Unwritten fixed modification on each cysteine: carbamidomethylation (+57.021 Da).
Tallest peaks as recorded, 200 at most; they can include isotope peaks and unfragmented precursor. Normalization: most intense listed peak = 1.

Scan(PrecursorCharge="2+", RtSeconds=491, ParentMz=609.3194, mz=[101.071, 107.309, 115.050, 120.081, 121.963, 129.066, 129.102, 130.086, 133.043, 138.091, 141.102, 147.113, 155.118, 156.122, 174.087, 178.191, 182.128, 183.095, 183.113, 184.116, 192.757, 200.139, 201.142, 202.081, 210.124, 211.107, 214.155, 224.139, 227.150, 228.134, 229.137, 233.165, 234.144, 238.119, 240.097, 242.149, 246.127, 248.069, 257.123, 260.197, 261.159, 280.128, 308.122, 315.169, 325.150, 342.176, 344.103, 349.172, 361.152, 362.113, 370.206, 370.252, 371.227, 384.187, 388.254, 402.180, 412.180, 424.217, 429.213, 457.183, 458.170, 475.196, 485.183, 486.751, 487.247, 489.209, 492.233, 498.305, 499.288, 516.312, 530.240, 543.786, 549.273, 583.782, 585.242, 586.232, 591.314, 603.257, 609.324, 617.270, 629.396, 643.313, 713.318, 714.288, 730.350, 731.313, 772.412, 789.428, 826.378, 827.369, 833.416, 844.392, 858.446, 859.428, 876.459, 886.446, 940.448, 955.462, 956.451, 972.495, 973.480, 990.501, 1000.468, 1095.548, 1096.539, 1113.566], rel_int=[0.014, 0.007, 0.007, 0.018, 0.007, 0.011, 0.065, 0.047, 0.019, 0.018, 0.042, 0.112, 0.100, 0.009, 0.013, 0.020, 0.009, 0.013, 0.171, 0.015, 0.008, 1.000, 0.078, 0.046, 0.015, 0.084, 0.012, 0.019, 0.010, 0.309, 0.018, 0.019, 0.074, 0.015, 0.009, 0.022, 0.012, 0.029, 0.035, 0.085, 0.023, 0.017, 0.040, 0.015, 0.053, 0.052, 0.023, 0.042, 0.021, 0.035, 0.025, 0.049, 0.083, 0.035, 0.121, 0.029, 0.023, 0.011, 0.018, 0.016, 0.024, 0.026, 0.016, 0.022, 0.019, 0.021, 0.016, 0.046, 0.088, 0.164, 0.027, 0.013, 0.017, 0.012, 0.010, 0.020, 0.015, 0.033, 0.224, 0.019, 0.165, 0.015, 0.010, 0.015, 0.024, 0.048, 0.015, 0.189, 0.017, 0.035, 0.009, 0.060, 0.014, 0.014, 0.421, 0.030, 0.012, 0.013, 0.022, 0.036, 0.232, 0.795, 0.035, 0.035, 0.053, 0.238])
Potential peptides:
- NLNSCLQQLK (99%)
Mods: only the fixed ones | Matched intensity: 71% | Bonds covered: 8 of 9 | Neutral mass: 1216.624 Da | Order not shown by the fragments: N1-L2
Peak labels:
- 147.113: y1
- 260.197: y2
- 388.254: y3
- 516.312: y4
- 629.396: y5
- 789.428: y6
- 876.459: y7
- 990.501: y8
- 228.134: b2
- 342.176: b3
- 429.213: b4
- 129.102: y1-H2O
- 130.086: y1-NH3
- 371.227: y3-NH3
- 498.305: y4-H2O
- 499.288: y4-NH3
- 858.446: y7-H2O
- 859.428: y7-NH3
- 972.495: y8-H2O
- 973.480: y8-NH3
- 486.751: y8-H2O++
- 543.786: y9-NH3++
- 210.124: b2-H2O
- 211.107: b2-NH3
- 325.150: b3-NH3
- 412.180: b4-NH3
- 200.139: a2
- 174.087: internal NS-CO
- 202.081: internal NS
- 214.155: internal LQ-CO
- 242.149: internal LQ
- 248.069: internal SC
- 257.123: internal QQ
- 344.103: internal NSC-H2O
- 361.152: internal SCL
- 362.113: internal NSC
- 370.206: internal LQQ
- 402.180: internal CLQ
- 475.196: internal LNSC
- 489.209: internal SCLQ
- 530.240: internal CLQQ
- 101.071: imm Q
- 133.043: imm C(cam)
- 201.142: a2 M+1
- 229.137: b2 M+1

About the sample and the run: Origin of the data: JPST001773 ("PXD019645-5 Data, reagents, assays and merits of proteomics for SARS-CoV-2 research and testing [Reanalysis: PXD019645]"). Protease for the digest: trypsin. Measured on Orbitrap Fusion Lumos.